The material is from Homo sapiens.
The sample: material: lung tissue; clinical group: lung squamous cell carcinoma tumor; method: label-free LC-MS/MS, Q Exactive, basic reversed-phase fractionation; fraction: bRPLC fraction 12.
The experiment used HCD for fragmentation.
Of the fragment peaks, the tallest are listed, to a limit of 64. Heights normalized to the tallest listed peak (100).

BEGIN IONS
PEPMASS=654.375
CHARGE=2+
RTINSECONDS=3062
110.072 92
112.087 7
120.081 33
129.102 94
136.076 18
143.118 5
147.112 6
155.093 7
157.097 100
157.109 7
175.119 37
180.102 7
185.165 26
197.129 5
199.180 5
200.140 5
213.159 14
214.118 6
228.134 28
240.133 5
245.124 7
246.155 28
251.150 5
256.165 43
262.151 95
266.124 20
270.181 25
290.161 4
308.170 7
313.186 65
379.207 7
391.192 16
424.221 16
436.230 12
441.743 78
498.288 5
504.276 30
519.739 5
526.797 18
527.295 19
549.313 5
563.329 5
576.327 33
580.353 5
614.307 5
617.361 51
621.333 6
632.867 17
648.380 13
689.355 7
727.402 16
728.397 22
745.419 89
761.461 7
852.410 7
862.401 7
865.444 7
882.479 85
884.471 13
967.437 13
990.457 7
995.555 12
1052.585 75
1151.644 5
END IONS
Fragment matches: 175.119 (y1); 262.151 (y2); 391.192 (y3); 504.276 (y4); 617.361 (y5); 745.419 (y6); 882.479 (y7); 441.743 (y7++); 995.555 (y8); 498.288 (y8++); 1052.585 (y9); 526.797 (y9++); 1151.644 (y10); 576.327 (y10++); 157.097 (b1); 256.165 (b2); 313.186 (b3); 563.329 (b5); 157.109 (y1-H2O); 245.124 (y2-NH3); 727.402 (y6-H2O); 728.397 (y6-NH3); 865.444 (y7-NH3); 129.102 (a1); 251.150 (int(LH)); 266.124 (int(HQ)); 270.181 (int(VGL)); 308.170 (int(GLH)); 379.207 (int(LHQ)); 436.230 (int(GLHQ)); 110.072 (immonium H); 112.087 (immonium R-NH3); 527.295 (y9++ M+1)
Proposed sequence: (carb)-IVGLHQLLESR
Conf.: very strong, 99%
Explained intensity: 78% | Source protein: Translocon-associated protein subunit alpha (SSR1, P43307) | Protein's organism: Homo sapiens